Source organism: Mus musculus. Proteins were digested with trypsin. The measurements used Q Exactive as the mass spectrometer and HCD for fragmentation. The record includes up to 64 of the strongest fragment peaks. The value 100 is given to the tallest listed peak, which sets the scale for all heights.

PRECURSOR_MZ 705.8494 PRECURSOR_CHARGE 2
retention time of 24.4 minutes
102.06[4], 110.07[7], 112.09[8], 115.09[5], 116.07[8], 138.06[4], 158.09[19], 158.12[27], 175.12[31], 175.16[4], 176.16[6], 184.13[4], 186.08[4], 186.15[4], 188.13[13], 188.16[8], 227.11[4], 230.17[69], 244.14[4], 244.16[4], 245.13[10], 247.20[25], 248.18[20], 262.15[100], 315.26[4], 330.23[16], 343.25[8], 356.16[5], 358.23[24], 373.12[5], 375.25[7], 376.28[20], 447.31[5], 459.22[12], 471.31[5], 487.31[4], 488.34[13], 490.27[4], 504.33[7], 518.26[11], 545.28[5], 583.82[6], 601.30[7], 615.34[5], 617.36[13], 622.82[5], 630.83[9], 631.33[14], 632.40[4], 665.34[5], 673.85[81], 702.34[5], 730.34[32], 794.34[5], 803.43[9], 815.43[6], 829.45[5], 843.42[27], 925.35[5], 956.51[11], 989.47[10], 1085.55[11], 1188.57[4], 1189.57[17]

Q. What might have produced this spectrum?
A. {"(tmt)-QC(cam)M(ox)EIIESR": "99%"}

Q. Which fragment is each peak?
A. 102.06: E immonium; 112.09: R-NH3 immonium; 158.09: y1-NH3; 175.12: y1; 230.17: cleaved tag; 244.14: y2-H2O; 245.13: y2-NH3; 262.15: y2; 330.23: a1; 358.23: b1; 490.27: a2; 518.26: b2; 601.30: b3-CH4SO; 617.36: y5; 673.85: precursor-CH4SO 2+; 730.34: b4-CH4SO; 794.34: b4; 829.45: y7-CH4SO; 843.42: b5-CH4SO; 956.51: b6-CH4SO; 989.47: y8-CH4SO; 1085.55: b7-CH4SO

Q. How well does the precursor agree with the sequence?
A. The expected m/z is 705.8496, making the error -0.2 ppm.

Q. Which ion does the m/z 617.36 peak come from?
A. The ion at m/z 617.36 is y5, corresponding to the last 5 residues (IIESR), charge 1+.

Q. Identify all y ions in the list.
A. y1, y2 and y5.

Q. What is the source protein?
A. GA-binding protein subunit beta-1 (Gabpb1, Q00420), residues 318 to 326.